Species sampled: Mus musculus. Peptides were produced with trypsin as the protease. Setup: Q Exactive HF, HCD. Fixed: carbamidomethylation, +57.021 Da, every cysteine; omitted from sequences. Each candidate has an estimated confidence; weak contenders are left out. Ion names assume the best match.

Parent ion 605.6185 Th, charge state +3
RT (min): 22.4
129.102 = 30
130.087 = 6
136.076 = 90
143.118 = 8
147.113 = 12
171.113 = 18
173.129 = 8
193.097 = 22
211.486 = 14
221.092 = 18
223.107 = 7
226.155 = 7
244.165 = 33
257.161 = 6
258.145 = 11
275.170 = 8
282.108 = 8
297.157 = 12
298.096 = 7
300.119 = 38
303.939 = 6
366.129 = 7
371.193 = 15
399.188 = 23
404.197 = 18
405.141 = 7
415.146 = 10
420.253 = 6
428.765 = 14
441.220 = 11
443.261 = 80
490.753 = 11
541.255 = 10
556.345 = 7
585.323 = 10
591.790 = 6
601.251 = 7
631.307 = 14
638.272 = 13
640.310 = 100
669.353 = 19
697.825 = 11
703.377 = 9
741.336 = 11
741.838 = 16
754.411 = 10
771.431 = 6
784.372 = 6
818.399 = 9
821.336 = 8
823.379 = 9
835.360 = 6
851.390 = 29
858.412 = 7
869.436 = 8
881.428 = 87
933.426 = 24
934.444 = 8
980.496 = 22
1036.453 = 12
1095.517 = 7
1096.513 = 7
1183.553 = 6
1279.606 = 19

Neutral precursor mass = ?
Take the m/z, subtract 1.00728, multiply what remains by 3, and you get 1813.834 Da.

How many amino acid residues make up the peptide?
Peptide length = 16 residues.

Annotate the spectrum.
129.102 (y1-H2O), 130.087 (y1-NH3), 136.076 (imm. Y), 143.118 (a2), 147.113 (y1), 171.113 (b2), 193.097 (GY-CO internal), 221.092 (GY internal), 226.155 (y2-H2O), 244.165 (y2), 282.108 (SDP-H2O internal), 298.096 (HC internal), 300.119 (SDP internal), 366.129 (YSD internal), 399.188 (PSDV internal), 404.197 (y3), 415.146 (DPSD internal), 441.220 (y7 2+), 490.753 (y8 2+), 541.255 (y4), 591.790 (y10 2+), 631.307 (y11-H2O 2+), 638.272 (PDKHC internal), 640.310 (y11 2+), 669.353 (y5), 697.825 (y12 2+), 741.336 (y13 2+), 741.838 (y13 2+ M+1), 784.372 (y6), 835.360 (b8), 851.390 (y15 2+), 881.428 (y7), 980.496 (y8), 1095.517 (y9), 1096.513 (y9 M+1), 1279.606 (y11)

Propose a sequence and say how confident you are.
IGYSDPSDVPDKHCPK - 0.99

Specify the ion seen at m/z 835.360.
The ion b8 gives the peak at m/z 835.360; it corresponds to the first 8 residues (IGYSDPSD), charge 1+.

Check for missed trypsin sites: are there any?
1 found, after K12.

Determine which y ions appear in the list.
y1, y2, y3, y4, y5, y6, y7, y8, y9, y10, y11, y12, y13 and y15.